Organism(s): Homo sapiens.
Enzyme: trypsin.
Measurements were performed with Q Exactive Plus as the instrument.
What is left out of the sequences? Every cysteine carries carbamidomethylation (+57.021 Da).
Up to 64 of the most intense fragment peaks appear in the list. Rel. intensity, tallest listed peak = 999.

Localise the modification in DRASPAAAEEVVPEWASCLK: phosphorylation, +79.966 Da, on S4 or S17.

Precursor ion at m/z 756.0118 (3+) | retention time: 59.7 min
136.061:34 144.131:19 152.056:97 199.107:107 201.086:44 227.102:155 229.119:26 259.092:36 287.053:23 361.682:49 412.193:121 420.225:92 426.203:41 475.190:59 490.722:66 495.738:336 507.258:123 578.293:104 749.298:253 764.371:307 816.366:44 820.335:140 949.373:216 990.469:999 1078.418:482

site: S4 | peptide: DRAS[Phospho]PAAAEEVVPEWASCLK. Checked against y8 2+ at 495.738, y8 at 990.469 and b10 at 1078.418: S4 fits, no fit for S17.

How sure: very high, 99%
Peak labels: 199.107 is internal-PE-CO | 201.086 is internal-AE | 227.102 is internal-PE | 229.119 is internal-EV | 259.092 is internal-EE | 361.682 is b8-H3PO4 2+ | 412.193 is b4-H3PO4 | 420.225 is y3 | 426.203 is b9-H3PO4 2+ | 475.190 is b9 2+ | 490.722 is b10-H3PO4 2+ | 495.738 is y8 2+ | 507.258 is y4 | 578.293 is y5 | 749.298 is b7 | 764.371 is y6 | 820.335 is b8 | 949.373 is b9 | 990.469 is y8 | 1078.418 is b10